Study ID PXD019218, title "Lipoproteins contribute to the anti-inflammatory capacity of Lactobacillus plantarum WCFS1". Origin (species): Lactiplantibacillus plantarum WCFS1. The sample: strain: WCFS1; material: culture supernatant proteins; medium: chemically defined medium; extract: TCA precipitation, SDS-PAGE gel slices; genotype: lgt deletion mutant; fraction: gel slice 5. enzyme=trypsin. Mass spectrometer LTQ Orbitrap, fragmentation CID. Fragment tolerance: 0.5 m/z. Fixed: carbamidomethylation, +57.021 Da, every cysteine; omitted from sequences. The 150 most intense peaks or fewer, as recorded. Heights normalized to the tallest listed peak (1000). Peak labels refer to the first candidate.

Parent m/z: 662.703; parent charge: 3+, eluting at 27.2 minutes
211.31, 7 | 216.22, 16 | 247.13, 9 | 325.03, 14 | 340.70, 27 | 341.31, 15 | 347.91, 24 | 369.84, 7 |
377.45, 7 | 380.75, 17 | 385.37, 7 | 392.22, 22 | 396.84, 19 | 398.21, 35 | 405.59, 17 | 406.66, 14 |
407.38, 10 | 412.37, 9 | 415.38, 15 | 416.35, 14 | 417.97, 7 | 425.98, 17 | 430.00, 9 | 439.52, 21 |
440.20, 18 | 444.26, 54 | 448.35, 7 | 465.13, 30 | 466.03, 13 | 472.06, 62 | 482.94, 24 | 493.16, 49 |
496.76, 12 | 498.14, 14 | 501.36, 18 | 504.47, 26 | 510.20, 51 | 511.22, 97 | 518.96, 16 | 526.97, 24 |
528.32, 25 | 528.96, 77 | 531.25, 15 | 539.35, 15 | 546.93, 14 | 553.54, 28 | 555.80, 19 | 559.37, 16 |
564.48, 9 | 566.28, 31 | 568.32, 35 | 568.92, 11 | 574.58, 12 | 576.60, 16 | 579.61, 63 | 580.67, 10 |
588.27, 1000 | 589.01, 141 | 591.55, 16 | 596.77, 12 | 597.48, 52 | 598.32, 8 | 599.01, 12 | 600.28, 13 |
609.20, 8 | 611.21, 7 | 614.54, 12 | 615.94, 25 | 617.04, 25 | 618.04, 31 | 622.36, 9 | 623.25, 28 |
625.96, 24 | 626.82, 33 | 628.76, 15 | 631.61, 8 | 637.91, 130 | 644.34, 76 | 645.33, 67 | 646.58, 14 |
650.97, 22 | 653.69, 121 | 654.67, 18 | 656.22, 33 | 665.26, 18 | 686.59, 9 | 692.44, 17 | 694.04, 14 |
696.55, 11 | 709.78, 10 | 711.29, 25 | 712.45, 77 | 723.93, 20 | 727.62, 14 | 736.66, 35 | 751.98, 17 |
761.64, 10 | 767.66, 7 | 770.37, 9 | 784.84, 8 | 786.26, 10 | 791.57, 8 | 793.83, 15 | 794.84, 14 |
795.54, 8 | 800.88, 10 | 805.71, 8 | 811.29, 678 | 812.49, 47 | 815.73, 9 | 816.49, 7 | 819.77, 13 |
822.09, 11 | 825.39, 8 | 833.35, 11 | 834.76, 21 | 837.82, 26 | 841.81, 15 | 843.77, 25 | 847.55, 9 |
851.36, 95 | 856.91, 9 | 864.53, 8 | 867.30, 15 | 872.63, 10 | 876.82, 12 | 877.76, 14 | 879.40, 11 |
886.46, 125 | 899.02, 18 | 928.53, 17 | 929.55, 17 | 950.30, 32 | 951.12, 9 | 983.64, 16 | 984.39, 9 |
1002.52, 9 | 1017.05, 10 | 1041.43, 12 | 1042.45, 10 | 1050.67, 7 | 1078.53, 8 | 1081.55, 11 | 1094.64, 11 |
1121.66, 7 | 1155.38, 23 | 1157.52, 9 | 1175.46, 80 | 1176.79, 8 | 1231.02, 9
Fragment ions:
y5+: 465.13
y5+ 13C: 466.03
b5-NH3+: 511.22
b5+: 528.32
y6+: 566.28
b11++: 568.32
y12++: 588.27
b12++: 625.96
y13++: 637.91
b7+: 712.45
b8+: 811.29
y9+: 851.36
y18++: 886.46
y10+: 950.30
y10+ 13C: 951.12
y12+: 1175.46
Ranking:
1. TLGKQALVPQVDGLTSGSSK (0.99)
PTMs: none; Explained intensity: 48%; Bond coverage: 9 of 19; Organism: Lactiplantibacillus plantarum; Residues whose order the peaks leave open: T1-L2, G3-Q5, A6-L7, P9-Q10, G13-L14, S16-K20